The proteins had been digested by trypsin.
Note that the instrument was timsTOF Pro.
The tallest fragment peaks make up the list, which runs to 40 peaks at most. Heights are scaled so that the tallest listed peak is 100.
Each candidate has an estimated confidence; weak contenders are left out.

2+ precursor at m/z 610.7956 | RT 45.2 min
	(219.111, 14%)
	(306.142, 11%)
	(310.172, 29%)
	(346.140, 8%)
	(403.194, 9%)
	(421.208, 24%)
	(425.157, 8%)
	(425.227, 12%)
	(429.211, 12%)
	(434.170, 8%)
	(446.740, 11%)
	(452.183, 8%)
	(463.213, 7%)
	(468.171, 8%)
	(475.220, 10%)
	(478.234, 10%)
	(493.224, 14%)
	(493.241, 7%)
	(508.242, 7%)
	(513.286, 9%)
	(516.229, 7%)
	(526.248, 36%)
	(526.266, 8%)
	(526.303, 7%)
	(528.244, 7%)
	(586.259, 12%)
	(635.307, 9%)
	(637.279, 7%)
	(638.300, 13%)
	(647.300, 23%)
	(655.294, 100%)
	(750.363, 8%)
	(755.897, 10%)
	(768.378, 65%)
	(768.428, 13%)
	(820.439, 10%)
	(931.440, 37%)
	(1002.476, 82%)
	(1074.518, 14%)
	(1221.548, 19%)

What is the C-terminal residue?
Lysine (K)

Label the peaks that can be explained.
  310.172 y2 +YK
  526.248 y4 +SE
  655.294 y5 +E
  768.378 y6 +L
  931.440 y7 +Y
  1002.476 y8 +A
  219.111 b2 +FA
  421.208 y3-H2O
  508.242 y4-H2O
  637.279 y5-H2O
  750.363 y6-H2O
  493.224 y8-NH3++
  306.142 internal-AAY

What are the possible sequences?
FAAYLESEYK 0.99

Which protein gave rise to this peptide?
Alpha-1,4 glucan phosphorylase (LOC113094588, A0A6P6P5F9, Carassius auratus), residues 546 to 555 (shared; other genes: 11).

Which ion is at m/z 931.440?
At m/z 931.440 the ion is y7, which denotes the last 7 residues (YLESEYK), charge 1+.

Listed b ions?
b2.

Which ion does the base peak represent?
The peak at m/z 655.294 is y5: the last 5 residues (ESEYK), charge 1+.